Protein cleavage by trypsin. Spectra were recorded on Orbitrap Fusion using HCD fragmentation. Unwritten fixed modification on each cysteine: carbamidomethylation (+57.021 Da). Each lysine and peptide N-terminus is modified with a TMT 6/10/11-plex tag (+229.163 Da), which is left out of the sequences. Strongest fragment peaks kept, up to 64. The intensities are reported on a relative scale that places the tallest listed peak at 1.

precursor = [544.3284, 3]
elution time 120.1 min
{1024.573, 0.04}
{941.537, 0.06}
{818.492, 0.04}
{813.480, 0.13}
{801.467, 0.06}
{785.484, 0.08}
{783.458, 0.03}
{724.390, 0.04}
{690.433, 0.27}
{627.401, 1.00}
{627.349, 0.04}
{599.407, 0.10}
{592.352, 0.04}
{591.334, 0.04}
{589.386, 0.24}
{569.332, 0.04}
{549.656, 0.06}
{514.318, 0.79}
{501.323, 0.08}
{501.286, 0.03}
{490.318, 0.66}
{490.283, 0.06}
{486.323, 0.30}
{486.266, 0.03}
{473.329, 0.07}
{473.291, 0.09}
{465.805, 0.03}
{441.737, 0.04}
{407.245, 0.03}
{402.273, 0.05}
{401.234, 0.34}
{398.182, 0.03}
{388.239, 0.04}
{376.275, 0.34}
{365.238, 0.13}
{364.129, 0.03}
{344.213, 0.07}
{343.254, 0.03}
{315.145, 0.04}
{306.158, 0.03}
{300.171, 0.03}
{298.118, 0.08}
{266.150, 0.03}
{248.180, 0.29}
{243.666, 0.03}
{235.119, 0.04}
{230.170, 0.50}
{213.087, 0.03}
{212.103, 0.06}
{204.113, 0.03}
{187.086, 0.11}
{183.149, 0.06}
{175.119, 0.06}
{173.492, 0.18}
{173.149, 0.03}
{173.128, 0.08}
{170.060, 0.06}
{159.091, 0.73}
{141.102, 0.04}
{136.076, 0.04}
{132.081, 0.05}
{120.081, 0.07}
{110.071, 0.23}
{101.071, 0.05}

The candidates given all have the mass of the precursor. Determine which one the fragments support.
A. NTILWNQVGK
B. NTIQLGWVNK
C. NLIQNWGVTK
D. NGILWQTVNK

NGILWQTVNK, listed as D. Compare the matched b and y ions: 2 for A, 6 for B, 2 for C and 11 for D.

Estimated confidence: high
Assigned peaks: 101.071 = imm(Q) | 159.091 = imm(W) | 230.170 = intact tag | 300.171 = internal LW | 315.145 = internal WQ | 344.213 = b1 | 376.275 = y1 | 401.234 = b2 | 473.291 = y2-NH3 | 486.323 = a3 | 490.318 = y2 | 514.318 = b3 | 589.386 = y3 | 599.407 = a4 | 627.401 = b4 | 690.433 = y4 | 785.484 = a5 | 801.467 = y5-NH3 | 813.480 = b5 | 818.492 = y5 | 941.537 = b6 | 1024.573 = b7-H2O